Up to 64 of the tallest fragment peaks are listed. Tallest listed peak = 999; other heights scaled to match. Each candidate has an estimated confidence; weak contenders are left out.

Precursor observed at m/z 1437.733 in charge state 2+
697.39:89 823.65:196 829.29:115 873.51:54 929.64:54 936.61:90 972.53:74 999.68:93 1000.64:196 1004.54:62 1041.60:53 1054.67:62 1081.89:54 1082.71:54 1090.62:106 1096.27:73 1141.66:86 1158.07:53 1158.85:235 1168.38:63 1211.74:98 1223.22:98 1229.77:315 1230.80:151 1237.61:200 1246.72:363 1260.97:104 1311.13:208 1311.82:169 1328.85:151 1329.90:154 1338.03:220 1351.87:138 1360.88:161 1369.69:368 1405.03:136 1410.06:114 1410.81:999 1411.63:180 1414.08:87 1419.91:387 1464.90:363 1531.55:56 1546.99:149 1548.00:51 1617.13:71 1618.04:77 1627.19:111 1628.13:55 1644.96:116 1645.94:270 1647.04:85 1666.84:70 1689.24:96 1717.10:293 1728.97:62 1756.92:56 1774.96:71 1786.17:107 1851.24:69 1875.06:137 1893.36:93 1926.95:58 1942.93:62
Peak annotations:
823.65 → b7
936.61 → b8
1000.64 → y9
1054.67 → y10-NH3
1081.89 → b21(2+)
1141.66 → y11-NH3
1158.85 → y11
1211.74 → y12-H2O
1229.77 → y12
1230.80 → y12+i
1246.72 → b24(2+)
1311.82 → y13-NH3
1328.85 → y13
1329.90 → y25(2+)
1360.88 → b26(2+)
1410.81 → b13
1411.63 → b13+i
1464.90 → y14
1546.99 → b14
1548.00 → b14+i
1618.04 → a15
1645.94 → b15
1647.04 → b15+i
1666.84 → y16
1717.10 → b16
1875.06 → b18
Rank 1: SETIR(+10.01)PELSNASDK(+8.01)VASASSLSQDEVK(+8.01) 99%
Modifications: a heavy SILAC label on R5, a heavy SILAC label on K14 and a heavy SILAC label on K27
Explained intensity: 56%
Backbone bonds with an ion: 12 of 26
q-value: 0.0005
Species: Staphylococcus aureus
Measured neutral mass: 2873.451 Da

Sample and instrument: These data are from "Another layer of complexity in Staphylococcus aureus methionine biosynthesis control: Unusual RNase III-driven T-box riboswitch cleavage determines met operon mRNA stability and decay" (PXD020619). Species: Staphylococcus aureus subsp. aureus str. Newman. The sample: strain: Newman; material: cells; medium: chemically defined medium without methionine; treatment: methionine addition after methionine deprivation; dose: 10 mM methionine. The proteins had been digested by trypsin. The fragment scans are low resolution (about ±0.5 m/z).